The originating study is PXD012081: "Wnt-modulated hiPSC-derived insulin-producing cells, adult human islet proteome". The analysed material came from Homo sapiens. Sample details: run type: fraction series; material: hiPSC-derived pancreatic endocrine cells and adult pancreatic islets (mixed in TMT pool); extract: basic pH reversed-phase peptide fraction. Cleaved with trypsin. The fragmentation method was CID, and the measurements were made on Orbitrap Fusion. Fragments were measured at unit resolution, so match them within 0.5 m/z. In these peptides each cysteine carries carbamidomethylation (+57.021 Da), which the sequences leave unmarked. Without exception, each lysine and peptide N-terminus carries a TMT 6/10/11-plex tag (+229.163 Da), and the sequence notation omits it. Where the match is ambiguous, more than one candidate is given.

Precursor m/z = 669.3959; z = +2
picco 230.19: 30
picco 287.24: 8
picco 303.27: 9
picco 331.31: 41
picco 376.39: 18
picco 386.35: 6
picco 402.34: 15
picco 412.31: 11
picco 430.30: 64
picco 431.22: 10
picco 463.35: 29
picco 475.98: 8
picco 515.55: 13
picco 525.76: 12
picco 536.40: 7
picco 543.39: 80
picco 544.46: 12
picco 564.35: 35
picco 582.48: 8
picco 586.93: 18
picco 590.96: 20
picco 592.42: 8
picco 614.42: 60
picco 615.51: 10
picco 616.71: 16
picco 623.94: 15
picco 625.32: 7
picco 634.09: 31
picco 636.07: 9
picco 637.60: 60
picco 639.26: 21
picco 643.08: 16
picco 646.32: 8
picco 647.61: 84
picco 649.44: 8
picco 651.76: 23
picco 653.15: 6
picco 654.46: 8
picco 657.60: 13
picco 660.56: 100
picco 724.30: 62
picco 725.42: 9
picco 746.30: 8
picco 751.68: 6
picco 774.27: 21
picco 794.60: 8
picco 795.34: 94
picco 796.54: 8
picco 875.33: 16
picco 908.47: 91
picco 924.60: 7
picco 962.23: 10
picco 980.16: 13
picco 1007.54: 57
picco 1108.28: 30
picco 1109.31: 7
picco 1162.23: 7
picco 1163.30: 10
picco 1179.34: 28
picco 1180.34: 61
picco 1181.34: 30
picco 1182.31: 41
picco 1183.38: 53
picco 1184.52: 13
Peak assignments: y1 +K = 376.39, y2 +S = 463.35, y3 +T = 564.35, y4 +C = 724.30, y5 +A = 795.34, y6 +L = 908.47, y7 +V = 1007.54, b1 +T = 331.31, b2 +V = 430.30, b3 +L = 543.39, b4 +A = 614.42, b6 +CT = 875.33, b2-18 = 412.31, a1 = 303.27, a2 = 402.34, p-18^2 = 660.56, b2+i = 431.22, b3+i = 544.46, b4+i = 615.51, y4+i = 725.42, y5+i = 796.54
ID: TVLACTSK
Conf.: firm, 99%
Molecular formula: C52[13C]8H106N12[15N]2O17S
Theoretical neutral mass: 1336.7790 Da
Explained intensity: 51%
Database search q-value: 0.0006
Protein's organism: Homo sapiens
Measured neutral mass: 1336.777 Da